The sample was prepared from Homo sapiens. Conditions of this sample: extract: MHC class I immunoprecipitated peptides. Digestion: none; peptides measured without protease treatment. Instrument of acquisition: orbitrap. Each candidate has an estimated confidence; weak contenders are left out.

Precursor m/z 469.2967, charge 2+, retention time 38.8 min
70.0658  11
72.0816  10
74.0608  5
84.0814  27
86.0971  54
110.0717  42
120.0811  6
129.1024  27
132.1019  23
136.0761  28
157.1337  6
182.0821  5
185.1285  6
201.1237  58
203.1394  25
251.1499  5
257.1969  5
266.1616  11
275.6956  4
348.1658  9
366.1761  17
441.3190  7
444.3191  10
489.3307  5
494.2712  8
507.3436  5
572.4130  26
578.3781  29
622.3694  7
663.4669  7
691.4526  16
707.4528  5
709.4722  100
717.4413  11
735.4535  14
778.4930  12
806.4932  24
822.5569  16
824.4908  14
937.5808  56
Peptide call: DIHKKIAL
Probability: 0.99
Could also be: none in contention
Chemical formula: C43H76N12O11
Monoisotopic mass: 936.5757 Da
Error: +3.4 ppm
Explained intensity: 77%
Source protein: Dystroglycan 1 (DAG1, Q14118)
Labelled peaks:
y1: 132.1019
y2: 203.1394
y4: 444.3191
y5: 572.4130
y6: 709.4722
y7: 822.5569
b3: 366.1761
b4: 494.2712
b5: 622.3694
b6: 735.4535
b7: 806.4932
y2-H2O: 185.1285
b3-H2O: 348.1658
b6-H2O: 717.4413
a2: 201.1237
a6: 707.4528
a7: 778.4930
parent: 937.5808
internal IH: 251.1499
internal KK: 257.1969
internal HK: 266.1616
internal KKIA: 441.3190
internal IHKK: 507.3436
Imm-K-NH3: 84.0814
Imm-L/I: 86.0971
Imm-H: 110.0717